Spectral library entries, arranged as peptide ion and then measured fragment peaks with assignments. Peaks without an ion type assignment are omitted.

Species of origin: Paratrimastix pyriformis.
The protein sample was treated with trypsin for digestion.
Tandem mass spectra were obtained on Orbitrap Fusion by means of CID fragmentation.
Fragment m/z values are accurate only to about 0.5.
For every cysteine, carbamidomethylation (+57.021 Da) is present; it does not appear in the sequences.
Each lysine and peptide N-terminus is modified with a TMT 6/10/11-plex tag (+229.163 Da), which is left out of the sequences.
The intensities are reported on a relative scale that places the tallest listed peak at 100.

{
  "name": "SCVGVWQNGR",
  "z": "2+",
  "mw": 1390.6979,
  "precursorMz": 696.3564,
  "mz": [232.16,317.23,346.25,380.20,449.21,457.20,474.15,477.21,548.26,576.24,633.21,643.24,660.23,687.47,732.31,759.27,816.31,890.41,915.39,918.43,1018.51,1046.58,1075.46,1076.45,1160.59,1217.69],
  "int": [4,11,4,5,10,6,10,24,20,27,40,11,32,100,89,9,50,7,22,31,4,20,25,5,10,12],
  "label": ["y2","b1","y3","y6 2+","a2","y4-NH3","y4","b2","a3","b3","b4","y5-NH3","y5","parent-H2O 2+","b5","y6","y7","a6","y8","b6","a7","b7","y9","y9 isotope","b8","b9"]
}
Certainty: high, 99%